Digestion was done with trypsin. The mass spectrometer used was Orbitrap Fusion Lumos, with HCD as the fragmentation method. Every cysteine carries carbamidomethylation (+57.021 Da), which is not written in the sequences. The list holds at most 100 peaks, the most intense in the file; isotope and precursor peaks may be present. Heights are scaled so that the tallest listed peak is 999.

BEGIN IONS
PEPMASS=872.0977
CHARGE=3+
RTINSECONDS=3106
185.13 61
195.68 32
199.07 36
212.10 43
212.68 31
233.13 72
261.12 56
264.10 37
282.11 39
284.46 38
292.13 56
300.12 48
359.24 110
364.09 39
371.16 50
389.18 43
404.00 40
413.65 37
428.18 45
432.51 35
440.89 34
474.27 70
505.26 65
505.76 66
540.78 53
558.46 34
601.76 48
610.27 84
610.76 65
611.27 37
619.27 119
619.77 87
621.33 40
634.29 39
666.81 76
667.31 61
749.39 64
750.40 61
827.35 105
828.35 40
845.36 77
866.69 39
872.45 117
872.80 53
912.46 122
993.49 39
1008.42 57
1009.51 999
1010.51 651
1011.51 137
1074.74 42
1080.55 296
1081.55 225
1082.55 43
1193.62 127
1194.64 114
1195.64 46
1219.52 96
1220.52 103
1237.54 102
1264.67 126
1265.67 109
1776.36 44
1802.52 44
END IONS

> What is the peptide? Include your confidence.
ESTAGGDNLYQTLALAPYQFDAIR
Est. probability: 0.99
Competing matches: none

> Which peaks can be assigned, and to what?
1009.51 [y8], 1010.51 [y8 isotope], 1080.55 [y9], 1081.55 [y9 isotope], 1011.51 [y8 2nd isotope], 1193.62 [y10], 1264.67 [y11], 912.46 [y7], 1194.64 [y10 isotope], 359.24 [y3], 1265.67 [y11 isotope], 827.35 [b9-18], 1220.52 [b12-18 isotope], 1237.54 [b12], 1219.52 [b12-18], 845.36 [b9], 233.13 [internal PY-28], 474.27 [y4], 505.76 [y8(2+) isotope], 505.26 [y8(2+)], 749.39 [y6], 185.13 [internal LA], 750.40 [y6 isotope], 1008.42 [b10], 261.12 [internal PY], 292.13 [internal YQ], 540.78 [y9(2+)], 371.16 [b4-18], 300.12 [b3-18], 1195.64 [y10 2nd isotope], 428.18 [b5-18], 1082.55 [y9 2nd isotope], 389.18 [internal PYQ], 621.33 [y5], 199.07 [b2-18]

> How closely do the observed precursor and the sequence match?
Since the calculated m/z is 872.0976, the error works out to +0.1 ppm.

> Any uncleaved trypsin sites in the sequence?
Count: 0.